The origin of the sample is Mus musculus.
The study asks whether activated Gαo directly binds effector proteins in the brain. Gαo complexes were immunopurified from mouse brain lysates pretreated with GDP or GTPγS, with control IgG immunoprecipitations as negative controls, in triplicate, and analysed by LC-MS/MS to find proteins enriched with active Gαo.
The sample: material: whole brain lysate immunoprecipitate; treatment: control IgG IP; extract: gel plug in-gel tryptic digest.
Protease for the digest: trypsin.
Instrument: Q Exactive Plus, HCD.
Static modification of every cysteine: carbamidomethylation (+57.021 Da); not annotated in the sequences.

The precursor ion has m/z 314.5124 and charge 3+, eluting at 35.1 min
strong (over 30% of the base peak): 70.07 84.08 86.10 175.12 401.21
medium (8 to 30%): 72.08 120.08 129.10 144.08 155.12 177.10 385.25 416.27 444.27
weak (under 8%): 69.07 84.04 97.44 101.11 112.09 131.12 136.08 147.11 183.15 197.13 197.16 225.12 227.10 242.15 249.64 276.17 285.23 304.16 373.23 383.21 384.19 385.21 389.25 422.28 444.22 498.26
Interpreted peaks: 70.07 imm(P), 84.04 imm(E-H2O), 84.08 imm(K-NH3), 86.10 imm(L/I), 101.11 a(1), 112.09 imm(R-NH3), 175.12 y(1), 227.10 internal PE, 249.64 y(4)²⁺, 304.16 y(2), 373.23 b(3), 384.19 y(3)-NH3, 401.21 y(3), 498.26 y(4)
Possible identities:
#1 KIMAPPER - 99%
Mods: none
Formula: C41H72N12O11S
Intensity explained: 65%
Cleavages seen: 5 of 7
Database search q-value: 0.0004
Protein match: Capping protein inhibiting regulator of actin like (Cracdl, E9Q3M9)
Protein's organism: Mus musculus
Observed mass: 940.515 Da
Order not fixed by the main ion series: K1-M3